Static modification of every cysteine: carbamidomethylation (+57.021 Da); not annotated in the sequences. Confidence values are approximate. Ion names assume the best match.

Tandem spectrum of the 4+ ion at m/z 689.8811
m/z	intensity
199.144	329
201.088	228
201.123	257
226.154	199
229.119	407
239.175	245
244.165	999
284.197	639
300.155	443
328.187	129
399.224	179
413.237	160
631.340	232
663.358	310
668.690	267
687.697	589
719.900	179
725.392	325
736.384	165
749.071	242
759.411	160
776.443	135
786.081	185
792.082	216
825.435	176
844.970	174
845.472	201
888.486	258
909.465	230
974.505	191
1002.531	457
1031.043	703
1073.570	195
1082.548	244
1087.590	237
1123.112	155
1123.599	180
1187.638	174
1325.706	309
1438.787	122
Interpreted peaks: 244.165 = y2, 1325.706 = y11, 663.358 = y11++, 1438.787 = y12, 719.900 = y12++, 776.443 = y13++, 844.970 = y14++, 888.486 = y15++, 1002.531 = y17++, 668.690 = y17+++, 1031.043 = y18++, 687.697 = y18+++, 1087.590 = y19++, 725.392 = y19+++, 1123.112 = y20++, 749.071 = y20+++, 792.082 = y21+++, 284.197 = b3, 226.154 = y2-H2O, 199.144 = internal VV, 201.088 = internal EA, 201.123 = internal VE-CO, 229.119 = internal VE, 300.155 = internal VEA, 328.187 = internal VVE, 399.224 = internal AVVE, 413.237 = internal VEAL, 845.472 = y14++ iso1
Peptide call: LAVVEALGPMSHLLPSERLEEQLPK
Match probability: 99%
Modified residues: none
Elemental formula: C123H206N32O37S
Calculated monoisotopic mass: 2755.4942 Da
Matched intensity: 79%
Bond coverage: 12 of 24
Protein match: Maestro heat-like repeat-containing protein family member 1 (MROH1, Q8NDA8)
Residues: 241-265
Order not shown by the fragments: L1-V3, P9-M10, P15-L23, P24-K25

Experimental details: Organism: Homo sapiens. Conditions of this sample: material: high-grade serous ovarian tumour tissue; clinical group: high-grade serous ovarian cancer. Enzymatic digestion was performed using trypsin. Peptide fragmentation: HCD.